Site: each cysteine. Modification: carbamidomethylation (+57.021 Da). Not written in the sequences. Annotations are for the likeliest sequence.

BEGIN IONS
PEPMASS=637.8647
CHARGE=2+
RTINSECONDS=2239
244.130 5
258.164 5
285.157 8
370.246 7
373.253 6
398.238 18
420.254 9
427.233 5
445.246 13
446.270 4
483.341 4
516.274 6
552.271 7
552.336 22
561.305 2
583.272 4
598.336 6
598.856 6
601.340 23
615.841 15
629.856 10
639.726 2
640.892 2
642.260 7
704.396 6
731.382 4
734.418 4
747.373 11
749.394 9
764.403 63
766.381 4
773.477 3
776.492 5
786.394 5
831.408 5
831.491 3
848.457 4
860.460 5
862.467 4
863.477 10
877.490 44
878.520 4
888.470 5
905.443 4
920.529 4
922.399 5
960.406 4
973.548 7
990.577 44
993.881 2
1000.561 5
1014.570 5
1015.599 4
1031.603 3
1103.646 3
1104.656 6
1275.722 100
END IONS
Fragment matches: 244.130 y2-17, 285.157 b3, 370.246 a4, 398.238 b4, 427.233 y4-18, 445.246 y4, 552.336 y9^2+, 601.340 y5, 747.373 y6-17, 764.403 y6, 860.460 y7-17, 877.490 y7, 973.548 y8-17, 990.577 y8, 1014.570 b9, 1103.646 y9
Peptide matches:
1) GNILLYRPSNK (prob. 99%)
Chemical formula: C57H95N17O16; Calculated mass: 1273.7143 Da; Precursor error: +0.5 ppm; Intensity explained: 48%; Bond coverage: 7 of 10; Neutral mass: 1273.715 Da; Order not fixed by the main ion series: G1-N2, P8-S9, N10-K11

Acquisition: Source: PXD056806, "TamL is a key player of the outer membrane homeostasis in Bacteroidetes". The material is from Flavobacterium johnsoniae. Sample conditions: medium: CYE medium. The digest was prepared with trypsin. What were the spectra measured on? timsTOF Pro.